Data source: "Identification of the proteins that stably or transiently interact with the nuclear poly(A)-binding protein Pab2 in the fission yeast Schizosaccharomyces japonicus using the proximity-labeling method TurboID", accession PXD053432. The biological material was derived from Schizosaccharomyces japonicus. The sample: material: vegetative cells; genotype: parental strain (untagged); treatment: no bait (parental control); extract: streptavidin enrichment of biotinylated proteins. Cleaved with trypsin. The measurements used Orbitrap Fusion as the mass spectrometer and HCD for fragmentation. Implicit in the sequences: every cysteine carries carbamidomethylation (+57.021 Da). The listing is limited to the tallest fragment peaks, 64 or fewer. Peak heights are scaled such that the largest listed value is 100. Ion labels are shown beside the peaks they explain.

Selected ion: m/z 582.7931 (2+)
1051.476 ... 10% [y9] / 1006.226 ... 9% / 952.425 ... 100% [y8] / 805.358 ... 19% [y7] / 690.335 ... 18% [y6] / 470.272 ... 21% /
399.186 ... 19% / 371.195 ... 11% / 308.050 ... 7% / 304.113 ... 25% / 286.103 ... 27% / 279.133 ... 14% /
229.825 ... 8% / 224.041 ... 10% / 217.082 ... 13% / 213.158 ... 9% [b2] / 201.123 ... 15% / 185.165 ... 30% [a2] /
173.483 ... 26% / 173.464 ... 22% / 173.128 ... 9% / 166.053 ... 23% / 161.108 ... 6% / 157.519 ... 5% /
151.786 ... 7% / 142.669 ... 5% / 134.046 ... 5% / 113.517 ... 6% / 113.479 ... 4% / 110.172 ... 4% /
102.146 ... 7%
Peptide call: IVFDDADLEK (strong)
Mods: none
Chemical formula: C52H81N11O19
Precursor mass error: +0.5 ppm
Matched intensity: 38%
Bonds covered: 4 of 9
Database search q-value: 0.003
Protein's organism: Schizosaccharomyces japonicus
Order not fixed by the main ion series: D5-K10